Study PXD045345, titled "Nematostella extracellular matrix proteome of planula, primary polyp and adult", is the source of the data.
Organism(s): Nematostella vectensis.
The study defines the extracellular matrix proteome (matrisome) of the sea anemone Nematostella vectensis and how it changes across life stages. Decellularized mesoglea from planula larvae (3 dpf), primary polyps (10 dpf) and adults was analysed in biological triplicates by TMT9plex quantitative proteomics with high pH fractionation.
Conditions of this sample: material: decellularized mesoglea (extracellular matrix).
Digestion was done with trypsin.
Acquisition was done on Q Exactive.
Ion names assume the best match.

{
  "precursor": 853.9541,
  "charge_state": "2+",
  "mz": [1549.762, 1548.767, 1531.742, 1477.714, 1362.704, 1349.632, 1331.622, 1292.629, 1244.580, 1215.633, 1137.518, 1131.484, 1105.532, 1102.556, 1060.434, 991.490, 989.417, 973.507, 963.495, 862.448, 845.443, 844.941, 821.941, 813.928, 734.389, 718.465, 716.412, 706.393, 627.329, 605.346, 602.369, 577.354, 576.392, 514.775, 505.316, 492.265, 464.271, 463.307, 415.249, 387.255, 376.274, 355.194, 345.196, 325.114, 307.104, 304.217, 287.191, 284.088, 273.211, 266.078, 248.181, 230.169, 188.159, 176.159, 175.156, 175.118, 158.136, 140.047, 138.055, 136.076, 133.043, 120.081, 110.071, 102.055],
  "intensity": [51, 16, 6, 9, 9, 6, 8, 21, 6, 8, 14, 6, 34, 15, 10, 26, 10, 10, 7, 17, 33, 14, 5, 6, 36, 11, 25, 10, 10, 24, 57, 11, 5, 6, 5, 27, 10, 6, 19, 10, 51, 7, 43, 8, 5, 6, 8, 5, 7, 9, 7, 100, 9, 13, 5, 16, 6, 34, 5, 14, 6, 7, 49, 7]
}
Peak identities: 376.274 y1 | 505.316 y2 | 602.369 y3 | 716.412 y4 | 973.507 y6 | 1102.556 y7 | 1215.633 y8 | 1362.704 y9 | 345.196 b1 | 492.265 b2 | 605.346 b3 | 734.389 b4 | 862.448 b5 | 991.490 b6 | 1105.532 b7 | 1331.622 b9 | 464.271 a2 | 577.354 a3 | 706.393 a4 | 963.495 a6 | 844.941 p-18(2+) | 102.055 immonium E | 120.081 immonium F | 230.169 intact tag
Peptide call: (+229.16)-DFLEQENPEK(+229.16), near certain, 99%
Chemical formula: C70[13C]8H121N15[15N]2O25
Calculated mass: 1705.8929 Da
Precursor mass error: +0.5 ppm
Matched intensity: 54%
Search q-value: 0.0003
Protein match: Lysophospholipid acyltransferase 7 (NEMVEDRAFT_v1g108675, A7S8D7)
Taxon: Nematostella vectensis
Measured neutral mass: 1705.894 Da
Order not shown by the fragments: none